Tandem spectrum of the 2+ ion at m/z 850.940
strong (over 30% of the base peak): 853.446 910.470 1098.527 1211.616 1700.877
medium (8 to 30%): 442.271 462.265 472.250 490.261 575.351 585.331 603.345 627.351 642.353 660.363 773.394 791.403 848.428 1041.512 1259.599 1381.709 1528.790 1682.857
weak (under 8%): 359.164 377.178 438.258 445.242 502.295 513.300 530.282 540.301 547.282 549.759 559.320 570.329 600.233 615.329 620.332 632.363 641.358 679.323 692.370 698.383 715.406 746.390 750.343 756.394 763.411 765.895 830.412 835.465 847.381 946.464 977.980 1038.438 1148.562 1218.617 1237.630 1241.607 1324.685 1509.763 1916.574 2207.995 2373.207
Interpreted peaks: y4 (442.27); y5 (570.33); y6 (627.35); y7 (756.39); y8 (853.45); y9 (910.47); y10 (1041.51); y11 (1098.53); y11²⁺ (549.76); y12 (1211.62); y13 (1324.69); y14 (1381.71); y15 (1528.79); b4 (377.18); b5 (490.26); b6 (603.35); b7 (660.36); b8 (791.40); b9 (848.43); b13 (1259.60); b4-H2O (359.16); b5-H2O (472.25); b6-H2O (585.33); b7-H2O (642.35); b8-H2O (773.39); b9-H2O (830.41); b13-H2O (1241.61); a5 (462.27); a6 (575.35); a7 (632.36); a8 (763.41); p (1700.88)
Hits: {"TAFGLLGMGPEGQPLGR": 0.99}
Calculated monoisotopic mass: 1699.8716 Da
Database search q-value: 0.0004
Protein's organism: Homo sapiens
Precursor neutral mass: 1699.865 Da
Stretches of unproven order: T1-A2, P14-R17

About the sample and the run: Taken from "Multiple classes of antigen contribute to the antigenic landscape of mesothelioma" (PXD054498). The sample was taken from Homo sapiens. Recorded for this sample: material: pleural effusion cells; clinical group: epithelioid malignant pleural mesothelioma; extract: HLA class I peptides (W6/32 immunoprecipitation). The peptides were analyzed without enzymatic digestion. Instrument for these spectra: Bruker Daltonics timsTOF series.